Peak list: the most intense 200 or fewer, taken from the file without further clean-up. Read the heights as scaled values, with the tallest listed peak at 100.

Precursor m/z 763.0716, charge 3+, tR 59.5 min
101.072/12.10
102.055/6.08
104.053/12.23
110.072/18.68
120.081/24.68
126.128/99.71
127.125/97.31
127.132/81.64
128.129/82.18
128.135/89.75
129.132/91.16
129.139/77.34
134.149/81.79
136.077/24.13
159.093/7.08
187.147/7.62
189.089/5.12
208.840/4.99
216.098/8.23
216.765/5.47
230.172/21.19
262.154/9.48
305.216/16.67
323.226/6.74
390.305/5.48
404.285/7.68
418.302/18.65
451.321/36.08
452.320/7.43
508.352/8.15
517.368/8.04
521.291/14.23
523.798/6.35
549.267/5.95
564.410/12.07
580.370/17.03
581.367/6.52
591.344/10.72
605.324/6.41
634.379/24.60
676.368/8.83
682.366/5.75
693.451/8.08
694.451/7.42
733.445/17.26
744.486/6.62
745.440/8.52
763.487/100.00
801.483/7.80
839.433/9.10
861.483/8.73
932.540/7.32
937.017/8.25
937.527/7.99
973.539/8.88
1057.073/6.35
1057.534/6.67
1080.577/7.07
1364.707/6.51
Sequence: [TMTpro]-TDLVSQMQQLYATLESR
Chance of being right: 0.99
Alternatives: none found
Chemical formula: C92[13C]7H164N24[15N]2O33S; Theoretical neutral mass: 2286.1850 Da; Precursor mass error: +3.5 ppm; Bond coverage: 8 of 16; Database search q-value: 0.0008; Source protein: Kazrin (Kazn, Q69ZS8); Location: 158-174; Protein's organism: Mus musculus; Order not shown by the fragments: T1-D2, S5-Q8, Q9-L10, T13-E15, S16-R17
Fragment ions: 101.072 = imm Q | 102.055 = imm E | 104.053 = imm M | 126.128 = reporter ion | 127.125 = reporter ion | 127.132 = reporter ion | 128.129 = reporter ion | 128.135 = reporter ion | 129.132 = reporter ion | 129.139 = reporter ion | 134.149 = reporter ion | 136.077 = imm Y | 262.154 = y2 | 305.216 = tag ion | 521.291 = b2 | 605.324 = y5 | 634.379 = b3 | 676.368 = y6 | 733.445 = b4 | 839.433 = y7 | 1080.577 = y9

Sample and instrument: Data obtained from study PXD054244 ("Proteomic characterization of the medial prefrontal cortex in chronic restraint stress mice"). Sample organism: Mus musculus. The sample: material: medial prefrontal cortex. Digestion protease: trypsin. The instrument used was Orbitrap Fusion Lumos.